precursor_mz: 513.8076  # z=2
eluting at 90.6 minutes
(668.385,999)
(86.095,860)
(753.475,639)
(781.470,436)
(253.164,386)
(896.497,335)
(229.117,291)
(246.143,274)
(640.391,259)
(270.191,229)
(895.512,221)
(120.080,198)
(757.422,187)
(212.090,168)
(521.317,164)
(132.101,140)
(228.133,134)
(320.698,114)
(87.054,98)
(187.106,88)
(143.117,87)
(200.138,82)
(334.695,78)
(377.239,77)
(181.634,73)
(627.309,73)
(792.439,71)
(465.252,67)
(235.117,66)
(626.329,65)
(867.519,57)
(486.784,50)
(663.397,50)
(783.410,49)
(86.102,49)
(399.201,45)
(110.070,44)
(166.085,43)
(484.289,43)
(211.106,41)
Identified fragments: 668.39 = b6, 86.10 = immonium L/I, 753.48 = a7, 781.47 = b7, 253.16 = b2-NH3, 896.50 = y8-NH3, 229.12 = y2-NH3, 246.14 = y2, 640.39 = a6, 270.19 = b2, 895.51 = b8, 120.08 = immonium F, 757.42 = y7, 521.32 = b5, 132.10 = y1, 228.13 = y2-H2O, 87.05 = immonium N, 334.70 = b6^2+, 626.33 = internal-PPGFIN, 867.52 = a8, 399.20 = internal-PPGF
Possible identities:
* IRPPGFINL (99%)
Modified residues: none; Calculated monoisotopic mass: 1025.6022 Da; Matched intensity: 82%; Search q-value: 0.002; Protein: NAD(P)H-quinone oxidoreductase subunit H, chloroplastic (ndhH, P56753); Position in protein: 354-362; Taxon: Arabidopsis thaliana; Peptide ends: one end was not made by the enzyme

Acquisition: Sample origin: Arabidopsis thaliana. Experimental condition: genotype: DCS1 overexpression (YFP tag); treatment: immunoprecipitation bait DCS1 (YFP tag). Digestion of the proteins employed trypsin. The instrument in this experiment was Orbitrap Fusion; ions were fragmented by HCD.